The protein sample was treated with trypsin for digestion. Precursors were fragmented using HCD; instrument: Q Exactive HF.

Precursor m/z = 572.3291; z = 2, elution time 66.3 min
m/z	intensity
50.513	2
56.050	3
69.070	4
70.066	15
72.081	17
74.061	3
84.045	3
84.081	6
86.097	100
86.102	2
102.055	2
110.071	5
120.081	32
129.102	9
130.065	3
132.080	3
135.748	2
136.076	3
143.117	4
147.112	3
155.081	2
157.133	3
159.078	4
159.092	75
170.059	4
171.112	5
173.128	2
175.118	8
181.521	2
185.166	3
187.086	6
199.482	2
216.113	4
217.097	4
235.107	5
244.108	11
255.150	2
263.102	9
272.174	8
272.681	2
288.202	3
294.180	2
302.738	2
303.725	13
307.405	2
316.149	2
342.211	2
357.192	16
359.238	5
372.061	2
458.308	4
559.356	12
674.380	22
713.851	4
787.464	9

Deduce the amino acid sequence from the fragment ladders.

The precursor appears at m/z 572.3291 with charge 2+; its neutral mass is 1142.644 Da.

y series (read from the C-terminus; start 19.018, water plus a proton):
y1 175.118: +156.100 = R
y2 288.202: +113.084 = L/I
y3 359.238: +71.036 = A
y4 458.308: +99.070 = V
y5 559.356: +101.048 = T
y6 674.380: +115.024 = D
y7 787.464: +113.084 = L/I
Remaining mass between the last y ion and MH+: 356.19 = an open gap

Start at 1.007 (a proton) and follow the b series from the N-terminus:
b2 171.112: +170.105 = a gap that fits A + V, or G + L/I (order open)
b3 357.192: +186.080 = W

That gives [gap 170.105]WLDTVALR; these steps do not settle the rest. L is written for L/I.

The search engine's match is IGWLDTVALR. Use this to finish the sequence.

IG weighs 170.106, for the gap of 170.105.
Calculated mass 1142.645 Da; observed 1142.644 Da.

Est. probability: 0.99
Marked peaks: 72.08 immonium V, 74.06 immonium T, 86.10 immonium L/I, 143.12 a2, 159.09 immonium W, 171.11 b2, 175.12 y1, 216.11 int GW-CO, 244.11 int GW, 288.20 y2, 316.15 int DTV, 342.21 y3-NH3, 357.19 b3, 359.24 y3, 458.31 y4, 559.36 y5, 674.38 y6, 787.46 y7